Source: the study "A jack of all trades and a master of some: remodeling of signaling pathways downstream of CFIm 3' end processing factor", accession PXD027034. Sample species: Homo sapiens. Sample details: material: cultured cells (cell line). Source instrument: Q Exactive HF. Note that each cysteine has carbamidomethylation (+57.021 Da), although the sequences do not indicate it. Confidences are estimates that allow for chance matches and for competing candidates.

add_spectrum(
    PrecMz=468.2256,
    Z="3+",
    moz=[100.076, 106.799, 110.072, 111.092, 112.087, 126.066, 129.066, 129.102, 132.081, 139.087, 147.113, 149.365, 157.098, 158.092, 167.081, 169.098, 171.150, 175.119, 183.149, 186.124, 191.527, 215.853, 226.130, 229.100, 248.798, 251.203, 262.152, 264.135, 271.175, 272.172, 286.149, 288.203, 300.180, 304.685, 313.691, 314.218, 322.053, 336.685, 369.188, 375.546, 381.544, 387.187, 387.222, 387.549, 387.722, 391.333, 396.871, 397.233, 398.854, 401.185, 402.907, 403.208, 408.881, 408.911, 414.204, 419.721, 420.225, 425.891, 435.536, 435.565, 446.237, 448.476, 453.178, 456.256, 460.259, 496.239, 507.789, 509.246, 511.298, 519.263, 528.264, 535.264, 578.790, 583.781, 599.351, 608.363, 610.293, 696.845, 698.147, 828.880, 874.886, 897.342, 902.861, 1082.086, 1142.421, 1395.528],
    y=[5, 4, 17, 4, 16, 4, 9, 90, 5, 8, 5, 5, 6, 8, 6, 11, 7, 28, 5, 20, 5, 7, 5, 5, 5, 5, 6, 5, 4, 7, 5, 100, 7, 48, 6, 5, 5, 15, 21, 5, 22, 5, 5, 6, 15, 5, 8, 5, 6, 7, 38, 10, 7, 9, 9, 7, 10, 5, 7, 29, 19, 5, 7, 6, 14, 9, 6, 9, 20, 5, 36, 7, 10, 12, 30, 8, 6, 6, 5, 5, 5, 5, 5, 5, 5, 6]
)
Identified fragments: Imm-R-NH3 112.087, y1-NH3 158.092, b2-NH3 169.098, y1 175.119, b2 186.124, y2-NH3 271.175, y2 288.203, y5²⁺ 300.180, b3 314.218, prec-H3PO4³⁺ 435.565, y8-H3PO4²⁺ 496.239, b9-H3PO4²⁺ 509.246, y5 599.351
Potential peptides: {"GKKS[Phospho]RS[Phospho]PVDLR": "very strong"}
Formula: C52H97N19O22P2 | Precursor mass error: +1.3 ppm | Protein: Serine/threonine-protein kinase PRP4 homolog (PRP4K, Q13523) | Residues whose order the peaks leave open: G1-K2, S4-S6, P7-D9